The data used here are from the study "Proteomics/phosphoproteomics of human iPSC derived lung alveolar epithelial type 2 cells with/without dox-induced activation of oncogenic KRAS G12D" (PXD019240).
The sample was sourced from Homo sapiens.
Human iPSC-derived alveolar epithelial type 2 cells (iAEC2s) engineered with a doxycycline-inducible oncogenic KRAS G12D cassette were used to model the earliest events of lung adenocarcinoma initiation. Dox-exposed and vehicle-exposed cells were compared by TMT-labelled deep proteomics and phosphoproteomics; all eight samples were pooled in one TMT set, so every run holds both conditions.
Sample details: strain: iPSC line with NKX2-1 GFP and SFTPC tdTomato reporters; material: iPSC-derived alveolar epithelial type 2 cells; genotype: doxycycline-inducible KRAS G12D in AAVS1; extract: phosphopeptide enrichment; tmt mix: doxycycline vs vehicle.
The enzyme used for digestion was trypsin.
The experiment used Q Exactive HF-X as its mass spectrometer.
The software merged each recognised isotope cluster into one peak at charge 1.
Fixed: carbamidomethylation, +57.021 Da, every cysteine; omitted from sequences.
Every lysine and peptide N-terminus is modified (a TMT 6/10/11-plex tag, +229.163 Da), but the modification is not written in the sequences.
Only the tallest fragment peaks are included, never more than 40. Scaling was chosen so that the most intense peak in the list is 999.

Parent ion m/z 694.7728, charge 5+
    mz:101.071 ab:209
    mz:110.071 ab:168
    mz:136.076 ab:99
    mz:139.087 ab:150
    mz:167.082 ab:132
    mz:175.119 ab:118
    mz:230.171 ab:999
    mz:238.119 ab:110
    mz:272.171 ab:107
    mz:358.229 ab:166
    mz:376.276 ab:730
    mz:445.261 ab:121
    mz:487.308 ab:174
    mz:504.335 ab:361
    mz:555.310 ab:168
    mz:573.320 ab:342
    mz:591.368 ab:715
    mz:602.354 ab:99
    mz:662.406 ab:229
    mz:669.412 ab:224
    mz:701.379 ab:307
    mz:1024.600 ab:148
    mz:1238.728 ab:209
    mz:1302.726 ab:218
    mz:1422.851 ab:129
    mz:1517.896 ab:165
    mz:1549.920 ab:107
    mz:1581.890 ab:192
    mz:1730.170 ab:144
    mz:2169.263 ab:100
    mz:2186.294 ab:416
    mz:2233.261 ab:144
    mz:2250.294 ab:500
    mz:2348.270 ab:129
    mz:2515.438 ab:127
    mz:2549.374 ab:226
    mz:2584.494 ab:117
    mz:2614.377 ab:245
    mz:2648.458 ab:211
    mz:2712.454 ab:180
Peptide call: QSQQPM(ox)KPIS(ph)PVKDPVS(ph)PASQK
Confidence in the match: 0.99
Other possibilities: n/a
Modified residues: oxidation on M6, phosphorylation on S10 and phosphorylation on S17; Formula: C135[13C]16H255N33[15N]4O48P2S; Precursor error: +0.3 ppm; Explained intensity: 68%; Bonds covered: 11 of 21; Protein: TP53-binding protein 1 (TP53BP1, Q12888); Protein positions: 1085-1106; Species: Homo sapiens; Precursor neutral mass: 3468.828 Da; Residues the ladder does not order: P5-K7, P8-K13, P15-P18
Peak identities: 101.071 [imm(Q)] | 230.171 [intact tag] | 358.229 [b1] | 376.276 [y1] | 445.261 [b2] | 487.308 [y2-NH3] | 504.335 [y2] | 555.310 [b3-H2O] | 573.320 [b3] | 591.368 [y3] | 602.354 [int(PM(ox)K)] | 662.406 [y4] | 669.412 [int(PVKD)] | 701.379 [b4] | 1024.600 [y8-H3PO4] | 1238.728 [b7-CH4SO] | 1302.726 [b7] | 1581.890 [b10-H3PO4] | 2233.261 [b13] | 2250.294 [b14-H3PO4] | 2348.270 [b14]